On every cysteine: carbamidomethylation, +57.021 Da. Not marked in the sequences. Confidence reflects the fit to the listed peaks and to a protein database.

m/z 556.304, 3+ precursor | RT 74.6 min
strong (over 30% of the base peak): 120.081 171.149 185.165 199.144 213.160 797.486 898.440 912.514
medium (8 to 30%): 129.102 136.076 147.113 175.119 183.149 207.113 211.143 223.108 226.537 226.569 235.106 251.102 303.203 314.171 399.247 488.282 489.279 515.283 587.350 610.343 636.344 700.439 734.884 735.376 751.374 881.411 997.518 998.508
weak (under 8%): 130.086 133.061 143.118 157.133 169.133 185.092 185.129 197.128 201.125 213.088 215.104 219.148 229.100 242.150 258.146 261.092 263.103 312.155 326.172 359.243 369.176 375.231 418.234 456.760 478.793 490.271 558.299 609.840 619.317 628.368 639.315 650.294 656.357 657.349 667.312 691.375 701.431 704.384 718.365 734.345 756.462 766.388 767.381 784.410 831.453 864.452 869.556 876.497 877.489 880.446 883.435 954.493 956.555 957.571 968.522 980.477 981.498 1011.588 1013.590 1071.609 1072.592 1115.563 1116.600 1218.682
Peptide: VVSYFDSLKIPDGVK (firm, 99%)
Mods: none
Chemical formula: C78H123N17O23
Theoretical neutral mass: 1665.8978 Da
Share of listed intensity explained: 27%
Backbone bonds with an ion: 13 of 14
Cleavage: one end was not made by the enzyme
Order taken from the database: G13-V14
Identified fragments:
m/z 147.113: y1
m/z 303.203: y3
m/z 418.234: y4
m/z 515.283: y5
m/z 258.146: y5++
m/z 628.368: y6
m/z 756.462: y7
m/z 869.556: y8
m/z 478.793: y9++
m/z 1071.609: y10
m/z 1218.682: y11
m/z 609.840: y11++
m/z 691.375: y12++
m/z 734.884: y13++
m/z 784.410: y14++
m/z 199.144: b2
m/z 129.102: y1-H2O
m/z 130.086: y1-NH3
m/z 171.149: a2
m/z 326.172: internal IPD
m/z 369.176: internal PDGV
m/z 120.081: immonium F
m/z 136.076: immonium Y

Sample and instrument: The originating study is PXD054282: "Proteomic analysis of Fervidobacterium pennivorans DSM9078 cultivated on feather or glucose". Sample origin: Fervidobacterium pennivorans DSM 9078. Sample conditions: strain: DSM 9078; genome: CP003260. Peptides were generated by digestion with trypsin. What were the spectra measured on? Orbitrap Exploris 480.